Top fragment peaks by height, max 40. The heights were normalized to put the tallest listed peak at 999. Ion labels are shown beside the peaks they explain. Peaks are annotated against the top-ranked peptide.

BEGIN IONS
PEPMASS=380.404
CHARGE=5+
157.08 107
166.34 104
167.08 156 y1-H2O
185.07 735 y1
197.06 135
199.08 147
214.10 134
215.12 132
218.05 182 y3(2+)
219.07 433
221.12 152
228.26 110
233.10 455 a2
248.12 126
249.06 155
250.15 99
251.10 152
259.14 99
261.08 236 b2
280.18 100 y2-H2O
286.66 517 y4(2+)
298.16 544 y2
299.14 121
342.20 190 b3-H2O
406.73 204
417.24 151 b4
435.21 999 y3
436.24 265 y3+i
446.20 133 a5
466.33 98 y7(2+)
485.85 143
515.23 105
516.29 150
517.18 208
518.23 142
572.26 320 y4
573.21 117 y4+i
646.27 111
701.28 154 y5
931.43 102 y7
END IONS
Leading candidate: IFVGGIK[Label:13C(6)15N(2)]EDTEEHHLR[Label:13C(6)15N(4)]
Confidence in the match: fair, 75%
Competing matches: LFVGGIK[Label:13C(6)15N(2)]EDTEEHHLR[Label:13C(6)15N(4)] - speculative, 25%
I/L variants: identical fragment masses.
Observed mass: 1896.984 Da

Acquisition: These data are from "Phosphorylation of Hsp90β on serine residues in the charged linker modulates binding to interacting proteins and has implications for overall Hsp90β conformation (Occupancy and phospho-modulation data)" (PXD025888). Taxonomy: Homo sapiens. Run on Orbitrap Fusion. Fragments were measured at unit resolution, so match them within 0.5 m/z.